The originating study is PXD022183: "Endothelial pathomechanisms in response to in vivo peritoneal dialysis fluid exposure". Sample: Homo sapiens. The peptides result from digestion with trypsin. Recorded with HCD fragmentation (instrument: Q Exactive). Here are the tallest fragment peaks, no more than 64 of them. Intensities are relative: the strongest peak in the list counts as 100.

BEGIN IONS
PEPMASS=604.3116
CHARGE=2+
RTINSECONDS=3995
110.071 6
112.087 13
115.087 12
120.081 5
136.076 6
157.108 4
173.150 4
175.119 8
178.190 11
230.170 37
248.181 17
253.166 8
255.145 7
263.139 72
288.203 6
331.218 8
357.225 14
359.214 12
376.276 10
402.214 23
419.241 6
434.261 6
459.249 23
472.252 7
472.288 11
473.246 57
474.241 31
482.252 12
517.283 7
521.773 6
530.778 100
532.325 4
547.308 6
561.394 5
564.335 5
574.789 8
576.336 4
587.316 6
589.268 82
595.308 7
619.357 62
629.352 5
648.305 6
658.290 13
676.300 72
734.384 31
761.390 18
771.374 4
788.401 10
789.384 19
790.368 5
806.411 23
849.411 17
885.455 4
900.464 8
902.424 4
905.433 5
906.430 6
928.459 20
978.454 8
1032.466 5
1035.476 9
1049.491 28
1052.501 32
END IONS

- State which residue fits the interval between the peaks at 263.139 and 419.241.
  Gap of 156.102 observed, consistent with residue mass 156.101 for arginine (R).

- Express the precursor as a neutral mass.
  (m/z − 1.00728) × 2 = 1206.609 Da.

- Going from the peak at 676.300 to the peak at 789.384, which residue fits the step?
  Observed 113.084, residue mass 113.084, matched to leucine or isoleucine (L/I).

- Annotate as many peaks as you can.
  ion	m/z
y2 +PF	263.139
y3 +R	419.241
y4 +I	532.325
y5 +S	619.357
y6 +D	734.384
y7 +D	849.411
b1 +[TMT6plex]-E	359.214
b2 +D	474.241
b3 +D	589.268
b4 +S	676.300
b5 +I	789.384
b6^2 +R	473.246
b7^2 +P	521.773
y3-NH3	402.214
b4-H2O	658.290
b5-H2O	771.374
b6-NH3	928.459
a1	331.218
a4	648.305
a5	761.390
precursor-H2O^2	595.308
internal SIR	357.225
internal DSIR	472.252
imm(R-NH3)	112.087
imm(F)	120.081
whole tag	230.170

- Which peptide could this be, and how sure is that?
  1. [TMT6plex]-EDDSIRPF: 0.99

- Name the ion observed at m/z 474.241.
  The ion b2 gives the peak at m/z 474.241; it corresponds to the first 2 residues (ED), charge 1+.

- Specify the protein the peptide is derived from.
  Epoxide hydrolase 1 (EPHX1, P07099), residues 44 to 51.